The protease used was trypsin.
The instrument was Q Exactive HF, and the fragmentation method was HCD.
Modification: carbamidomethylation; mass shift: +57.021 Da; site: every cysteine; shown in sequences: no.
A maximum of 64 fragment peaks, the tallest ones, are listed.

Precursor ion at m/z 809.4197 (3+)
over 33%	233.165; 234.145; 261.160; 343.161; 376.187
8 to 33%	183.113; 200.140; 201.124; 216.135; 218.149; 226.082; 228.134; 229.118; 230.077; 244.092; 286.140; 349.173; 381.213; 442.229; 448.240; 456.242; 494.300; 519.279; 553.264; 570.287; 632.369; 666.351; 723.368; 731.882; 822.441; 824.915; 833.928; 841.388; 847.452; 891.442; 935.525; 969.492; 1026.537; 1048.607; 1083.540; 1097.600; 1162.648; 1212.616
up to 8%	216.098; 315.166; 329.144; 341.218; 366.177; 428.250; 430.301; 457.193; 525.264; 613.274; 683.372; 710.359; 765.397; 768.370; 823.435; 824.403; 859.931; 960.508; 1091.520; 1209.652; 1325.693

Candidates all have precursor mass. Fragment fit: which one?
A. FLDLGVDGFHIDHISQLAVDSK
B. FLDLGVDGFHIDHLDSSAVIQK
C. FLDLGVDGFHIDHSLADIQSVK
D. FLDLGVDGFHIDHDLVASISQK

A
Ion types: b and y; matched: 16 for A, 11 for B, 10 for C and 10 for D.

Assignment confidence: 0.99
Fragment matches: 183.113 internal IS-H2O | 201.124 internal IS | 216.098 internal SQ | 216.135 y2-H2O | 229.118 internal LD | 233.165 a2 | 234.145 y2 | 261.160 b2 | 286.140 internal DLG | 329.144 internal GVDG | 349.173 y3 | 366.177 internal HID | 376.187 b3 | 448.240 y4 | 519.279 y5 | 632.369 y6 | 723.368 y13-NH3 2+ | 731.882 y13 2+ | 824.915 b15-H2O 2+ | 833.928 b15 2+ | 847.452 y8 | 891.442 y16 2+ | 969.492 y18 2+ | 1083.540 y20 2+ | 1097.600 y10 | 1212.616 y11 | 1325.693 y12